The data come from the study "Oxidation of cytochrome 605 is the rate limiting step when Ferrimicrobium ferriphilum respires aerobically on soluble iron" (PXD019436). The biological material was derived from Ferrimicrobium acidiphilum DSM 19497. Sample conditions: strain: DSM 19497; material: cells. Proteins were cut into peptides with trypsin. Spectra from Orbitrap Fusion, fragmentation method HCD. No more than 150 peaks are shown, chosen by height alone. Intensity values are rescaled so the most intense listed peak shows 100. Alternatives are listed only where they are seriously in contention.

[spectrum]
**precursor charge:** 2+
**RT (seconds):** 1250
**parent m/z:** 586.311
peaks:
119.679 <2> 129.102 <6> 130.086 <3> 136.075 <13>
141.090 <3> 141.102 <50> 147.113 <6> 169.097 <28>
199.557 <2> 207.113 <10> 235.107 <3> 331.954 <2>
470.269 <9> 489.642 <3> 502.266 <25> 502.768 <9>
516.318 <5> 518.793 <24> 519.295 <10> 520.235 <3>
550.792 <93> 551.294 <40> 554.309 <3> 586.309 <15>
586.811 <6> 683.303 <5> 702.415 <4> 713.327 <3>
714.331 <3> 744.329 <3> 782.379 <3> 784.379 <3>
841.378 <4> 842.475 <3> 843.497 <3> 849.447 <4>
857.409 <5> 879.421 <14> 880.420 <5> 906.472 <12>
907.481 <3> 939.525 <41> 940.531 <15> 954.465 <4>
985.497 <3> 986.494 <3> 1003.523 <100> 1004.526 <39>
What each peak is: [(147.11, "y(1)+ +K"), (516.32, "y(4)+ +QQI"), (702.42, "y(6)+ +SV"), (849.45, "y(7)+ +M(+15.99)"), (906.47, "y(8)+ +G"), (1003.52, "y(9)+ +P"), (502.27, "y(9)++"), (550.79, "y(10)++ +P"), (169.10, "b(2)+ +AP"), (129.10, "y(1)-H2O+"), (130.09, "y(1)-NH3+"), (842.48, "y(8)-CH4SO+"), (939.53, "y(9)-CH4SO+"), (986.49, "y(9)-NH3+"), (470.27, "y(9)-CH4SO++"), (518.79, "y(10)-CH4SO++"), (141.10, "a(2)+"), (554.31, "parent-CH4SO++"), (586.31, "parent++"), (502.77, "y(9)++ iso1"), (519.30, "y(10)-CH4SO++ iso1"), (551.29, "y(10)++ iso1"), (586.81, "parent++ iso1"), (907.48, "y(8)+ iso1"), (940.53, "y(9)-CH4SO+ iso1"), (1004.53, "y(9)+ iso1")]
Candidates, best first:
* APPGM(+15.99)SVQQIK - confident, 99%
PTMs: oxidation on M5; Molecular formula: C50H86N14O16S; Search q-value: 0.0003; From protein: Phage tail sheath protein (FEAC_28460, A0A0D8FR14); Residues: 290-300; Species: Ferrimicrobium acidiphilum; Measured neutral mass: 1170.607 Da; Specificity: one end was not made by the enzyme